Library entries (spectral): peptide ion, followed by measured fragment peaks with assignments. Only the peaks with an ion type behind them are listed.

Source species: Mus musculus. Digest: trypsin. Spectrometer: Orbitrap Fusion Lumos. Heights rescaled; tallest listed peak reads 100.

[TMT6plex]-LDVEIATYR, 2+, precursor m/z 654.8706
* 971.558 -> 14 <b7>
* 966.489 -> 28 <y8>
* 953.548 -> 10 <b7-H2O>
* 949.456 -> 5 <y8-NH3>
* 943.561 -> 4 <a7>
* 870.513 -> 38 <b6>
* 851.461 -> 56 <y7>
* 799.475 -> 43 <b5>
* 771.480 -> 6 <a5>
* 752.393 -> 12 <y6>
* 734.379 -> 5 <y6-H2O>
* 686.392 -> 100 <b4>
* 658.395 -> 9 <a4>
* 645.866 -> 19 <parent-H2O²⁺>
* 623.350 -> 31 <y5>
* 557.349 -> 19 <b3>
* 510.267 -> 6 <y4>
* 458.280 -> 67 <b2>
* 457.228 -> 6 <int DVEI>
* 439.231 -> 4 <y3>
* 422.203 -> 14 <y3-NH3>
* 344.145 -> 12 <int DVE>
* 343.253 -> 24 <b1>
* 338.182 -> 9 <y2>
* 321.155 -> 14 <y2-NH3>
* 315.259 -> 24 <a1>
* 265.118 -> 5 <int TY>
* 237.123 -> 10 <int TY-CO>
* 230.170 -> 99 <whole tag>
* 229.118 -> 6 <int VE>
* 175.118 -> 48 <y1>
* 158.092 -> 7 <y1-NH3>
* 136.075 -> 20 <imm Y>
* 112.087 -> 5 <imm R-NH3>
Confidence: 0.99

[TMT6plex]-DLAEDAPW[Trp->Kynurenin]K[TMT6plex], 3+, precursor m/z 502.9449
* 844.423 -> 7 <b6>
* 773.387 -> 100 <b5>
* 755.378 -> 3 <b5-H2O>
* 663.402 -> 36 <y3>
* 658.361 -> 21 <b4>
* 630.365 -> 2 <a4>
* 566.349 -> 56 <y2>
* 549.323 -> 14 <y2-NH3>
* 548.340 -> 3 <y2-H2O>
* 529.318 -> 38 <b3>
* 501.323 -> 4 <a3>
* 458.280 -> 28 <b2>
* 430.286 -> 9 <a2>
* 376.275 -> 55 <y1>
* 345.197 -> 21 <b1>
* 332.204 -> 18 <y3²⁺>
* 288.134 -> 3 <int PW[Trp->Kynurenin]>
* 230.169 -> 31 <whole tag>
* 102.055 -> 4 <imm E>
Confidence: 0.90